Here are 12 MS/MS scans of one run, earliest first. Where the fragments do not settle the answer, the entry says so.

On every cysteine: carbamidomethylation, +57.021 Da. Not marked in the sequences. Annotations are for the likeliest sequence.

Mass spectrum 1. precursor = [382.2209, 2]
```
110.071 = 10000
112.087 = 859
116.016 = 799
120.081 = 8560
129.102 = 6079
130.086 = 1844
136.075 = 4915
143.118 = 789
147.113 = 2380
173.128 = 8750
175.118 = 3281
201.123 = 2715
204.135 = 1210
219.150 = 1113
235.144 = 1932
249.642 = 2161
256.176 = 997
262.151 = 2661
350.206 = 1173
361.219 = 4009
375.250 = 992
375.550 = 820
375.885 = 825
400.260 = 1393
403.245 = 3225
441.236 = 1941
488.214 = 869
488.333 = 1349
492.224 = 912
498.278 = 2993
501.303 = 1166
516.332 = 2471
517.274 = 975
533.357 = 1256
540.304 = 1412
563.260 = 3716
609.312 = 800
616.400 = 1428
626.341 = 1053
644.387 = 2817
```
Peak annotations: no assignments
Match: no reliable match

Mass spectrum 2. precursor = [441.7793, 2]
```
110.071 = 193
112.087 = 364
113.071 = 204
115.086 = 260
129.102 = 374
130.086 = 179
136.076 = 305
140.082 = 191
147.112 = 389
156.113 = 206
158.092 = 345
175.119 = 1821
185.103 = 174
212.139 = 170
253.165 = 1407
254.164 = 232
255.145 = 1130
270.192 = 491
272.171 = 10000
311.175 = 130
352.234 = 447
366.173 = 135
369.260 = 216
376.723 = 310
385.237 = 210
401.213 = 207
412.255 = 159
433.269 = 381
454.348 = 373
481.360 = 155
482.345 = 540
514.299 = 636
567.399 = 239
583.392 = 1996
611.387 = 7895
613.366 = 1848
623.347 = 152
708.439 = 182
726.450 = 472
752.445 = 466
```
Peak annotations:
112.087 → imm R-NH3
158.092 → y1-NH3
175.119 → y1
253.165 → b2-NH3
255.145 → y2-NH3
270.192 → b2
272.171 → y2
352.234 → b3-NH3
369.260 → b3
376.723 → y6-NH3^2
385.237 → y6^2
401.213 → y3
433.269 → precursor-NH3^2
454.348 → a4
482.345 → b4
514.299 → y4
583.392 → a5
611.387 → b5
613.366 → y5
708.439 → b6
752.445 → y6-NH3
Match: LRVIEPR [fairly high, 95%]
Molecular formula: C39H71N13O10
Backbone bonds with an ion: 6 of 6
Residues whose order the peaks leave open: none

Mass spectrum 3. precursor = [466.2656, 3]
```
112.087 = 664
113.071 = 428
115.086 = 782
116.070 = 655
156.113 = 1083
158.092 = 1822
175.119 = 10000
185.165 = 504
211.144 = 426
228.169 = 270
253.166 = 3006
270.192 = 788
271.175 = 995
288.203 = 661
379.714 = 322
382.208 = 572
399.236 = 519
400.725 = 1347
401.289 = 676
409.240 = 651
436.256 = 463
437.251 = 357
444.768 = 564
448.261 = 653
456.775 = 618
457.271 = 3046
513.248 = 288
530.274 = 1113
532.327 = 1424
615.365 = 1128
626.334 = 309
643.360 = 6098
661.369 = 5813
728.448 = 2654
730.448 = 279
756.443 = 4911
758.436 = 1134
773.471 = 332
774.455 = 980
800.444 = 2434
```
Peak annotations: no assignments
Match: none found
Some peaks fit a peptide that may have been co-isolated: LREMLIR (2+), giving y1 175.119, b2 270.192, y2 288.203, b3 399.236, y3 401.289, b4 530.274, y4 532.327, b5 643.360, y5 661.369, b6 756.443

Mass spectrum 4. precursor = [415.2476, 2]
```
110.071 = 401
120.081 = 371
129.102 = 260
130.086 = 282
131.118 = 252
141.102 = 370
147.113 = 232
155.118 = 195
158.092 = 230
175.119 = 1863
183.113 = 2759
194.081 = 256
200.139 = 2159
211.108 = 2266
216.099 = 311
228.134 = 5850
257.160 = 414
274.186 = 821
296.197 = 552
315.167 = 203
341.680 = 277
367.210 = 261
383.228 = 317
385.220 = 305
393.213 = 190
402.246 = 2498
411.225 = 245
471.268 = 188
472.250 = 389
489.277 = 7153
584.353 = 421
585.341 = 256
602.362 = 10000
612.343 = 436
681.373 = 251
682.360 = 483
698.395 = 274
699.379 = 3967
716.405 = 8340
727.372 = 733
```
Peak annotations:
158.092 → y1-NH3
175.119 → y1
200.139 → a2
211.108 → b2-NH3
216.099 → int SQ
228.134 → b2
257.160 → y2-NH3
274.186 → y2
315.167 → int NLS
385.220 → y3-NH3
402.246 → y3
411.225 → b4-NH3
471.268 → y4-H2O
472.250 → y4-NH3
489.277 → y4
584.353 → y5-H2O
585.341 → y5-NH3
602.362 → y5
698.395 → y6-H2O
699.379 → y6-NH3
716.405 → y6
Match: LNLSQVR [high, 98%]
Molecular formula: C35H64N12O11
Backbone bonds with an ion: 6 of 6
Residues whose order the peaks leave open: none

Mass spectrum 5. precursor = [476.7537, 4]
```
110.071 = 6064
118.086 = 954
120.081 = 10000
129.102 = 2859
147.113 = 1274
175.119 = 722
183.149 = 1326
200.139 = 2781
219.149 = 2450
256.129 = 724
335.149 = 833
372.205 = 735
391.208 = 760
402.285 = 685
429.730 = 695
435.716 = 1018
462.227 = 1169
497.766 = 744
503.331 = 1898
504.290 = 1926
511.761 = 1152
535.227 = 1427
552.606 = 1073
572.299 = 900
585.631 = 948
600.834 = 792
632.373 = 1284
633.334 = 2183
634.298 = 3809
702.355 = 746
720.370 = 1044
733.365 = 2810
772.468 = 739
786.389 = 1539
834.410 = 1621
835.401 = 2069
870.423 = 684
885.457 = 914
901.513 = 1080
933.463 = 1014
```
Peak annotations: no assignments
Match: unassigned

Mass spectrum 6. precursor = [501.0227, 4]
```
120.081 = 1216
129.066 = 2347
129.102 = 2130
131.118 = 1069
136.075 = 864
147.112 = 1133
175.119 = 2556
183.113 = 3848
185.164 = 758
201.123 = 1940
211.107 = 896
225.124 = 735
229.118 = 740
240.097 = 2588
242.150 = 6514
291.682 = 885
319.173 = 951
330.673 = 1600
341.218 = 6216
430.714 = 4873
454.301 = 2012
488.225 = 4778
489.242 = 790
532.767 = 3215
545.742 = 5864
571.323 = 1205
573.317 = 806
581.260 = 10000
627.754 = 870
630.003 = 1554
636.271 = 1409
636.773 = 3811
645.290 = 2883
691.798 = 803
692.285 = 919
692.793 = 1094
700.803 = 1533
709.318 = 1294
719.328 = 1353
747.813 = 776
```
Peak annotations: no assignments
Match: unidentified

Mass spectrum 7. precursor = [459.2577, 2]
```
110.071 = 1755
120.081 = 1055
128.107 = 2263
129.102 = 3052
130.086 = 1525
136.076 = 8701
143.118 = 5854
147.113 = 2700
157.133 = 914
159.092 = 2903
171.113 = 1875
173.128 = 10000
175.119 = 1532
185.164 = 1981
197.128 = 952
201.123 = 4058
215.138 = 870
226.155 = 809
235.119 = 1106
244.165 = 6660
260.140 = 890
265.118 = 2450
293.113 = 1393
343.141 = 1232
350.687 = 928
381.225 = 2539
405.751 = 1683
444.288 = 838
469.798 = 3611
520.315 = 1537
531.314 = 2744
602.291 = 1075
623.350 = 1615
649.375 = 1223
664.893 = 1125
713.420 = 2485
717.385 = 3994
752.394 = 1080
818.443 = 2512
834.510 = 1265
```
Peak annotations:
129.102 → y1-H2O
130.086 → y1-NH3
147.113 → y1
159.092 → imm W
173.128 → a2
201.123 → b2
226.155 → y2-H2O
244.165 → y2
350.687 → y6-NH3^2
531.314 → y5
717.385 → y6
818.443 → y7
Match: VTWSSIPK [medium, 80%]; alternatively VTWSTVPK [very low, 15%]

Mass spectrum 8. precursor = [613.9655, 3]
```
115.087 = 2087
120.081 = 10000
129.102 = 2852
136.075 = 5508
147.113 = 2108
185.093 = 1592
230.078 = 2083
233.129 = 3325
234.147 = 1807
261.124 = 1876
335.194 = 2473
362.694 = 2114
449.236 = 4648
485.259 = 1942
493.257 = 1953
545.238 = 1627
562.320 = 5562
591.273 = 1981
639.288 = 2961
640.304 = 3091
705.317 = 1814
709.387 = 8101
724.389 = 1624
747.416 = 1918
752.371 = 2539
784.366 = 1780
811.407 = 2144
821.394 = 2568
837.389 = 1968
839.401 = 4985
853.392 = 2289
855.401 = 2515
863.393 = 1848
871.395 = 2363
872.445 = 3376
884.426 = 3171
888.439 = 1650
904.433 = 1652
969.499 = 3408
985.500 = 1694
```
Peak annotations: no assignments
Match: no confident match

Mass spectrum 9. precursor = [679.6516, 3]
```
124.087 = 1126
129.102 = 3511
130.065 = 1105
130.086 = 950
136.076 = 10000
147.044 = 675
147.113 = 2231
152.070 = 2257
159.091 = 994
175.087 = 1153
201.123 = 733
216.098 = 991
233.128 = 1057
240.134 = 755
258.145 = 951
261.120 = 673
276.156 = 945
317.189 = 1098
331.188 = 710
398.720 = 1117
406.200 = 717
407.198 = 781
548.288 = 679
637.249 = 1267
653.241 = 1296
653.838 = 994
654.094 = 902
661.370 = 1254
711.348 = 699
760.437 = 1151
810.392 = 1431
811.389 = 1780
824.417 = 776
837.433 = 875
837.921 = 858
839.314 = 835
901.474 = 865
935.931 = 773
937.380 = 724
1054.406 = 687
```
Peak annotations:
136.076 → imm Y
711.348 → y6
810.392 → y13^2
824.417 → y7
Match: [Acetyl]-M[Oxidation]DIEAYFERIGYQSTR [low, 40%]; alternatively SDSKFAYTGTEM[Oxidation]RTVAEK [very low, 20%]

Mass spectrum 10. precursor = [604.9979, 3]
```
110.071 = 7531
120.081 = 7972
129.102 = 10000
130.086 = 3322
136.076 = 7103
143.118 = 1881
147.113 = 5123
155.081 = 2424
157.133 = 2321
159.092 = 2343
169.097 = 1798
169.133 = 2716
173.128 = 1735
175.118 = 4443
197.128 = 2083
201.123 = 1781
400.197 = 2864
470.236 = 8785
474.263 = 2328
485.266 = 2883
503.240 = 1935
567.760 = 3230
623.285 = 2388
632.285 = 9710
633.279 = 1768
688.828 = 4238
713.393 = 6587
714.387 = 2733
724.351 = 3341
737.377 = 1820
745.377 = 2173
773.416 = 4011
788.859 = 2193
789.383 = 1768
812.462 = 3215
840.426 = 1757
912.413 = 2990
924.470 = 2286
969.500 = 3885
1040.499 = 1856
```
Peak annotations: no assignments
Match: not identified

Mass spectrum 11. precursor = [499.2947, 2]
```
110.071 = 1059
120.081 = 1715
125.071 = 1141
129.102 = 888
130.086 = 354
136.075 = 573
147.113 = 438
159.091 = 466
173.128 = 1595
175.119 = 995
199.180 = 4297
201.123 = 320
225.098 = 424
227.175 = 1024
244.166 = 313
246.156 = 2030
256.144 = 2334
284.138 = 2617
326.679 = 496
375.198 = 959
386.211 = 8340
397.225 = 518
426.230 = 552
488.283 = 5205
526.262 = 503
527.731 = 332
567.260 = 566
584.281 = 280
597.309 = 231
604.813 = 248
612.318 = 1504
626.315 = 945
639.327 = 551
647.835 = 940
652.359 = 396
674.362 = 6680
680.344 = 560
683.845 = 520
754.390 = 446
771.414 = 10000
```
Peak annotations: no assignments
Match: unknown

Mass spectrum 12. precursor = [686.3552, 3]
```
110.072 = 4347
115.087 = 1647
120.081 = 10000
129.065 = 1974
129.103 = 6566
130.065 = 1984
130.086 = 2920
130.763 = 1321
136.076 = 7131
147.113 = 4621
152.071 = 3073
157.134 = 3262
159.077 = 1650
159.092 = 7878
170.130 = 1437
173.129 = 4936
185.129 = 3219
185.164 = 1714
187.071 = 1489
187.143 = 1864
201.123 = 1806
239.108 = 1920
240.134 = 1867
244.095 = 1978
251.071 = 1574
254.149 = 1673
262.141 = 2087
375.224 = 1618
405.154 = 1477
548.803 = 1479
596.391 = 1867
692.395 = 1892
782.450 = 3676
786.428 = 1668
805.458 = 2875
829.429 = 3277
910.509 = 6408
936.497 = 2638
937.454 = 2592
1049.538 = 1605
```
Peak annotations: no assignments
Match: no confident match

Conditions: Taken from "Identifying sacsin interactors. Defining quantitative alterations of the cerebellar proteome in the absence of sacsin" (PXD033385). Species in the dataset: Homo sapiens and Mus musculus. Recorded for this sample: strain: C57BL/6; material: cerebellum; genotype: wild type; extract: whole tissue lysate (8 M urea); method: Orbitrap Exploris 480. Proteins were proteolysed with trypsin. Precursors were fragmented using HCD.